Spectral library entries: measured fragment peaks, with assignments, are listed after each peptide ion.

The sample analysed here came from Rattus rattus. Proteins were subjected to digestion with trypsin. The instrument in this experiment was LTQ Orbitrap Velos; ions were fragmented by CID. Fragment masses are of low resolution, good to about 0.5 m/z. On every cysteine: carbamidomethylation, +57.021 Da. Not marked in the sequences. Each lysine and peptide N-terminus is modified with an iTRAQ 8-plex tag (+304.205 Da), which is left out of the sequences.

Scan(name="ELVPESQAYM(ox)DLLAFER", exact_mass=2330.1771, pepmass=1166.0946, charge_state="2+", masses=[434.34,435.34,519.34,522.36,546.42,547.37,548.37,618.48,619.50,635.52,645.69,646.50,647.47,748.57,749.57,863.59,872.64,946.68,1087.70,1109.75,1110.69,1125.94,1134.47,1135.21,1180.62,1181.66,1244.66,1321.79,1322.75,1395.74,1396.74,1459.72,1460.74,1519.78,1520.80,1583.77,1584.73,1585.68,1604.89,1621.79,1622.80,1623.83,1667.78,1668.77,1685.78,1686.75,1687.77,1720.85,1721.88,1722.85,1784.86,1785.85,1786.88,1809.95,1834.05,1835.06,1836.10,1881.28,1897.97,1899.13,1900.15,1962.84,1963.82,1964.98], heights=[34.13,3.96,5.97,2.64,2.67,42.19,8.73,13.64,3.29,2.80,3.01,66.85,18.63,17.36,8.00,3.07,4.68,2.57,3.20,4.99,3.22,5.47,100.00,29.03,3.35,2.61,2.54,2.83,2.43,4.76,4.48,5.51,4.54,3.72,3.32,7.92,5.70,2.82,2.93,58.25,73.10,26.39,4.15,4.42,75.39,84.38,36.08,7.06,9.35,3.78,7.83,7.48,4.00,3.05,7.42,9.31,4.34,2.46,8.00,8.56,3.54,4.21,8.69,3.63], annotation=["b(1)","b(1) isotope","a(2)","y(4)","","b(2)","b(2) isotope","a(3)","","y(5)","","b(3)","b(3) isotope","y(6)","y(6) isotope","y(7)","b(5)","","b(7)","","","","","","","","y(10)","b(9)","b(9) isotope","","","y(12)","y(12) isotope","","","b(11)","b(11) isotope","","","","","","y(14)-H2O","","y(14)","y(14) isotope","","","","","y(15)","y(15) isotope","","b(13)","","","","","y(16)","y(16) isotope","","","",""])
Assignment confidence: confident, 99%

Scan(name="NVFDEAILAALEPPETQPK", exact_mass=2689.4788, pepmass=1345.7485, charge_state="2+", masses=[419.29,518.27,547.43,548.31,549.32,658.44,659.42,665.43,763.18,777.38,780.46,781.59,880.45,882.61,906.64,909.59,980.66,981.58,1003.43,1004.66,1065.67,1082.56,1083.74,1093.65,1094.62,1099.79,1100.66,1101.65,1102.65,1125.63,1178.91,1206.62,1207.73,1211.63,1212.62,1229.70,1230.70,1277.77,1278.75,1348.80,1349.72,1379.31,1413.77,1414.79,1461.03,1461.82,1462.79,1484.76,1485.86,1544.96,1562.83,1590.02,1590.84,1591.83,1592.85,1597.82,1598.76,1606.68,1654.34,1672.08,1712.11,1782.12,1785.32,1910.87], heights=[2.17,2.65,1.83,16.69,1.78,1.58,1.96,2.65,2.27,5.09,9.41,3.63,2.86,5.70,1.59,4.61,13.51,4.34,3.45,1.64,3.55,5.89,3.17,24.89,9.33,3.47,100.00,38.28,3.68,1.76,2.27,21.09,8.22,6.90,3.48,8.37,6.81,23.62,14.25,12.83,7.29,1.70,11.83,4.69,2.28,17.13,8.02,5.75,3.03,1.64,1.60,3.13,67.29,42.63,8.25,6.23,5.01,2.02,2.62,1.67,2.52,1.60,1.68,2.90], annotation=["b(1)","b(2)","","y(2)","y(2) isotope","y(3)-H2O","y(3)-NH3","b(3)","","y(4)","b(4)","b(4) isotope","","y(14)-H2O++","","b(5)","b(6)","b(6) isotope","","","a(7)","y(7)-H2O","y(7)-H2O isotope","b(7)","b(7) isotope","","y(7)","y(7) isotope","","","","b(8)","b(8) isotope","y(8)-H2O","","y(8)","y(8) isotope","b(9)","b(9) isotope","b(10)","b(10) isotope","","y(10)","y(10) isotope","","b(11)","b(11) isotope","y(11)","y(11) isotope","","","","b(12)","b(12) isotope","","y(12)","y(12) isotope","","","","","","",""])
Assignment confidence: confident, 99%